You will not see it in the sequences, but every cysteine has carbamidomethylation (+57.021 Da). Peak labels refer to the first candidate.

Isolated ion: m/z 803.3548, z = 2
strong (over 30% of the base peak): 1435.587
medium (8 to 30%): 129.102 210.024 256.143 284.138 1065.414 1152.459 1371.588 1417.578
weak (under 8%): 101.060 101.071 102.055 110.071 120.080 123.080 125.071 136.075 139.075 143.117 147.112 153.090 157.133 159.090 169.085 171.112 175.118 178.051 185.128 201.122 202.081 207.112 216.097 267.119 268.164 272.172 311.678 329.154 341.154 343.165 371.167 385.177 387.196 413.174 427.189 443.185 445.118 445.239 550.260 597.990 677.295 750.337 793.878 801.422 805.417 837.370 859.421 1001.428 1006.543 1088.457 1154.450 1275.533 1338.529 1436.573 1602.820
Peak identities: 175.118: y1; 1152.459: y10; 1338.529: y11; 1435.587: y12; 171.112: b2; 268.164: b3; 1417.578: y12-H2O; 143.117: a2; 216.097: int(GAS); 256.143: int(PW-CO); 284.138: int(PW); 159.090: imm W
What it could be:
- VAPWCDCGASGNRR: high, 90%
Modifications: only the fixed ones
Intensity explained: 54%
Bond coverage: 4 of 13
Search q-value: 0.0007
Organism: Homo sapiens
Observed mass: 1604.695 Da

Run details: Species in the dataset: Homo sapiens and Mus musculus. The protease here was trypsin. Note that fragments of known charge are reported as if singly charged.